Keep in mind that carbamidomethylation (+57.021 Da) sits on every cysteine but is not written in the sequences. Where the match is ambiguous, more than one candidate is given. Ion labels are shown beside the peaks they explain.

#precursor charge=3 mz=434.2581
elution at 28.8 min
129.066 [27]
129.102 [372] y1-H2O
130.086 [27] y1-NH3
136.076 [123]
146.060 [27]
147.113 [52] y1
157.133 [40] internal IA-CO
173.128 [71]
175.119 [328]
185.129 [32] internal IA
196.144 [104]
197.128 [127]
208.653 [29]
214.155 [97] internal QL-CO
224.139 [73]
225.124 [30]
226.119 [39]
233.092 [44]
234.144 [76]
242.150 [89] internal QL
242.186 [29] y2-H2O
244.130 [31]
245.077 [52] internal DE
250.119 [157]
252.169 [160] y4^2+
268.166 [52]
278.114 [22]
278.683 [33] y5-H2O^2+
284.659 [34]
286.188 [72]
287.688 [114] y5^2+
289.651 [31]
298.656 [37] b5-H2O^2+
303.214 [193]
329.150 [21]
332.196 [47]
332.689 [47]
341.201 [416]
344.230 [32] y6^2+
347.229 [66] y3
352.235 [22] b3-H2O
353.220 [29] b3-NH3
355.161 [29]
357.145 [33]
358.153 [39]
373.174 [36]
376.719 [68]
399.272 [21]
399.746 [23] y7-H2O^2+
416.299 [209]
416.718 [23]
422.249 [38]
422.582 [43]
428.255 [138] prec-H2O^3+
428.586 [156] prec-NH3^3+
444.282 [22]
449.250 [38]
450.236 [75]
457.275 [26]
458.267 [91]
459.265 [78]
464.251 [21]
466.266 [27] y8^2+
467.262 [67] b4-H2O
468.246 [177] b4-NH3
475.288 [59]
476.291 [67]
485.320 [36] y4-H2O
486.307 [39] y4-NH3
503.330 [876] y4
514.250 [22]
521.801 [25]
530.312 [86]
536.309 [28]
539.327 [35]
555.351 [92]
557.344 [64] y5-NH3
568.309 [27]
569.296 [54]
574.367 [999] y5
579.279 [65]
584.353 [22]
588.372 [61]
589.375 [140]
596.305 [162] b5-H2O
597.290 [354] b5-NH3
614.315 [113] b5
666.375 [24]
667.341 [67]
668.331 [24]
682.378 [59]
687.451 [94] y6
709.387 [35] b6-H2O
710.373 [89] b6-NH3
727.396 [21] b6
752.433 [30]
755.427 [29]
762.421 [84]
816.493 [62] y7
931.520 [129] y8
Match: KQLDEIARSLK (confidence 99%)
Mods: none; Elemental formula: C56H101N17O18; Theoretical neutral mass: 1299.7510 Da; Mass error: +1.1 ppm; Bond coverage: 7 of 10; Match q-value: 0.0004; Order taken from the database: K1-L3, S9-L10

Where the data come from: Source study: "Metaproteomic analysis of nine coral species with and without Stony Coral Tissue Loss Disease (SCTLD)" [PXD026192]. The sample: organism: Dichocoenia stokesii; material: coral nubbin (tissue with skeleton). The proteins underwent trypsin digestion. The data come from Orbitrap Fusion Lumos.